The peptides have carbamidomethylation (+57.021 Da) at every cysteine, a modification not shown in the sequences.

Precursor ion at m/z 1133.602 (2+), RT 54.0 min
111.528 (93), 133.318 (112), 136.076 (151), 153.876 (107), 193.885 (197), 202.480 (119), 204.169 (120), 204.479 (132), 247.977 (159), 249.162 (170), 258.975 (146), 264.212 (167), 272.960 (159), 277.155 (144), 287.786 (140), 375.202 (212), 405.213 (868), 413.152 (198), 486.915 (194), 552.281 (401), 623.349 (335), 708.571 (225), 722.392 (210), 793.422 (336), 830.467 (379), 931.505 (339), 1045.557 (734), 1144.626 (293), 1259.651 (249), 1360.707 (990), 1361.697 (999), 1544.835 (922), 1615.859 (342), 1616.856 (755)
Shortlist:
1. YLQFVAALTDVNTPDETKLK (0.99)
PTMs: none
Explained intensity: 61%
Measured neutral mass: 2265.189 Da
Order not fixed by the main ion series: Y1-L2, P14-K20
Assignments:
- y7, 830.467
- y8, 931.505
- y9, 1045.557
- y10, 1144.626
- y11, 1259.651
- y12, 1360.707
- y14, 1544.835
- y15, 1615.859
- b2, 277.155
- b3, 405.213
- b4, 552.281
- b6, 722.392
- b7, 793.422
- a2, 249.162
- internal QFV, 375.202
- immonium Y, 136.076

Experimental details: Material from Homo sapiens was analysed. Enzymatic digestion was performed using trypsin. Fragmentation technique: HCD.